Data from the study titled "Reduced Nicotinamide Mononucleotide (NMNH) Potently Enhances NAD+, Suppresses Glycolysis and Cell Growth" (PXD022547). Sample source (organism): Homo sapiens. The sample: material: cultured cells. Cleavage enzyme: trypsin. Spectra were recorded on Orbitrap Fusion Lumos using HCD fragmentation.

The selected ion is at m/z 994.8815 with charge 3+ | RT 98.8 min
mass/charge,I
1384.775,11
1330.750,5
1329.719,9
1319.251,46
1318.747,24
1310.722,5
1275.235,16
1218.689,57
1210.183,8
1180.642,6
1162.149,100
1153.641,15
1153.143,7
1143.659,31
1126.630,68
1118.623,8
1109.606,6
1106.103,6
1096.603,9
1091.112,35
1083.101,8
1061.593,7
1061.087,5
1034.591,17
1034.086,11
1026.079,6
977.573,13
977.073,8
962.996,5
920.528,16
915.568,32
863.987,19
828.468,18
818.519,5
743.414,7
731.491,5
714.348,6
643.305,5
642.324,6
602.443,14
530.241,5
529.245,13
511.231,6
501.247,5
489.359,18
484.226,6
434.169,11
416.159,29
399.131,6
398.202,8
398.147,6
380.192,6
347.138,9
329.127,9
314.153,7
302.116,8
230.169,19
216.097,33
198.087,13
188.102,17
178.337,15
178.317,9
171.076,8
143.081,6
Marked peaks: 489.36 y2 +K(+229.16)L, 602.44 y3 +L, 731.49 y4 +E, 818.52 y5 +S, 915.57 y6 +P, 1143.66 y8 +PM, 1329.72 y10 +GE, 743.41 y11^2+ +R, 828.47 y13^2+ +GL, 863.99 y14^2+ +A, 920.53 y15^2+ +L, 977.07 y16^2+ +L, 1034.09 y17^2+ +N, 1091.11 y18^2+ +N, 1126.63 y19^2+ +A, 1162.15 y20^2+ +A, 1218.69 y21^2+ +L, 1275.24 y22^2+ +L, 1318.75 y23^2+ +S, 216.10 b2 +NT, 347.14 b3 +M, 434.17 b4 +S, 1153.14 y20-H2O^2+, 1153.64 y20-NH3^2+, 1210.18 y21-NH3^2+, 198.09 b2-H2O, 329.13 b3-H2O, 416.16 b4-H2O, 529.25 b5-H2O, 642.32 b6-H2O, 643.31 b6-NH3, 714.35 b7-NH3, 188.10 a2, 143.08 internal AA, 230.17 whole tag, 977.57 y16^2+ M+1, 1034.59 y17^2+ M+1, 1319.25 y23^2+ M+1
Proposed peptide: NTMSLLAANNLLAGLRGEPMPSELK(+229.16)L - 99%
Precursor mass error: -0.6 ppm; Share of listed intensity explained: 81%; Source protein: Glyoxylate reductase/hydroxypyruvate reductase (GRHPR, Q9UBQ7); Location: 303-328; Organism: Homo sapiens; Residues whose order the peaks leave open: N1-T2, G14-L15, G17-E18, P19-M20, K25-L26